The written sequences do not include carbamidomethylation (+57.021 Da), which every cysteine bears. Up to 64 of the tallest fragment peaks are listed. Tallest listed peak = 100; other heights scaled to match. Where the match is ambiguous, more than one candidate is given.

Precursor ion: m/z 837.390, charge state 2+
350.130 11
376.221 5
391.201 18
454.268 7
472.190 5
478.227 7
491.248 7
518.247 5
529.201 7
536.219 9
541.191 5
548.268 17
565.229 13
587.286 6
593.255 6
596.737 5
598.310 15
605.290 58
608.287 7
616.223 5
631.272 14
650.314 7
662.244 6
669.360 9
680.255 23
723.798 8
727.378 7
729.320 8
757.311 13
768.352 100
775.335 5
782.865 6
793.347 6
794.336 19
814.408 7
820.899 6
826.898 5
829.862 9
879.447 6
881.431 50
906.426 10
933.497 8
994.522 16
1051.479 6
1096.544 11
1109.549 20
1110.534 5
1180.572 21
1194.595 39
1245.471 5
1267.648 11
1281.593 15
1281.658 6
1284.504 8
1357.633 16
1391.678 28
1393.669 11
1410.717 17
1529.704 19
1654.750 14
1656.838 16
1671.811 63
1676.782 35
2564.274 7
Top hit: GSFDSADLIYGGDTQK - confident, 99%
Chemical formula: C72H108N18O28
Explained intensity: 43%
Protein's organism: Flavobacterium johnsoniae
Observed mass: 1672.765 Da
Specificity: one end was not made by the enzyme
Order not fixed by the main ion series: G1-S2, F3-S5, T14-K16
Fragment matches: 376.221 y3; 491.248 y4; 548.268 y5; 605.290 y6; 768.352 y7; 881.431 y8; 994.522 y9; 1109.549 y10; 1180.572 y11; 1529.704 y14; 565.229 b6; 680.255 b7; 793.347 b8; 906.426 b9; 587.286 y6-H2O; 662.244 b7-H2O; 775.335 b8-H2O; 1051.479 b10-H2O; 391.201 int(IYGG)

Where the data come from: The biological source of the sample is Flavobacterium johnsoniae. Proteolysis was carried out with trypsin. Instrument | timsTOF Pro.